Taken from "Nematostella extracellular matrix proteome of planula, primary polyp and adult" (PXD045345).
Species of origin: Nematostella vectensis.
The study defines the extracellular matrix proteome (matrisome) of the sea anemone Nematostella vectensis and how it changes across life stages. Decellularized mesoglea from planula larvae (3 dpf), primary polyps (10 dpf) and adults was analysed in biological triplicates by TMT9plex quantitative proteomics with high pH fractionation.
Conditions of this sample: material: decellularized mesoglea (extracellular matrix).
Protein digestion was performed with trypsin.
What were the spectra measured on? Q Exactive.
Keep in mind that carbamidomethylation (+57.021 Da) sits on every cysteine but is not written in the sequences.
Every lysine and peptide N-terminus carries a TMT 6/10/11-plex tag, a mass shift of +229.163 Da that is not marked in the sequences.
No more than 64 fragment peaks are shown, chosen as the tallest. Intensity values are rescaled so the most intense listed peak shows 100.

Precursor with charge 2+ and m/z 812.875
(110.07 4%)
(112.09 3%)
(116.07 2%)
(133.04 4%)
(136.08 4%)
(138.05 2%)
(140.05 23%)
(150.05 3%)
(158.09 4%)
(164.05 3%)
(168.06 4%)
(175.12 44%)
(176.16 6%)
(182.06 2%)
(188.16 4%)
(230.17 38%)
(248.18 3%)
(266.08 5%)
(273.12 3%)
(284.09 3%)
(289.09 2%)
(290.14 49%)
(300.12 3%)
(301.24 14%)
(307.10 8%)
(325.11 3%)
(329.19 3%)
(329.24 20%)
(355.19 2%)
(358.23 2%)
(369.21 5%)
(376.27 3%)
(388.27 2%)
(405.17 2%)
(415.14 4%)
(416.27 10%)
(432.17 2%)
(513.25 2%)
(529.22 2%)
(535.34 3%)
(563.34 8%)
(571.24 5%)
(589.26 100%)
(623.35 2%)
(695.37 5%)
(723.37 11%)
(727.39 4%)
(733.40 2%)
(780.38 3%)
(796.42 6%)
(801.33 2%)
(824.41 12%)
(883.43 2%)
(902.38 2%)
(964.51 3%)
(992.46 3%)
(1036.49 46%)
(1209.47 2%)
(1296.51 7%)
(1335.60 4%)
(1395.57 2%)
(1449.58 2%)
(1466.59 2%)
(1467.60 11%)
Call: VSFCTPDPSDDR [99%]
Modifications: only the fixed ones
Calculated mass: 1623.7402 Da
Cleavages seen: 9 of 11
Protein: PID domain-containing protein (NEMVEDRAFT_v1g54859, A7S014)
Position in protein: 90-101
Precursor neutral mass: 1623.735 Da
Stretches of unproven order: P6-D7, P8-S9
Assigned peaks: 112.09 = Imm-R-NH3 | 133.04 = Imm-C(cam) | 158.09 = y1-NH3 | 175.12 = y1 | 230.17 = intact tag | 273.12 = y2-NH3 | 290.14 = y2 | 300.12 = int(DPS) | 301.24 = a1 | 329.24 = b1 | 388.27 = a2 | 405.17 = y3 | 415.14 = int(DPSD) | 416.27 = b2 | 535.34 = a3 | 563.34 = b3 | 571.24 = y5-H2O | 589.26 = y5 | 695.37 = a4 | 723.37 = b4 | 796.42 = a5 | 801.33 = y7 | 824.41 = b5 | 902.38 = y8 | 1036.49 = b7 | 1209.47 = y10 | 1296.51 = y11 | 1335.60 = b10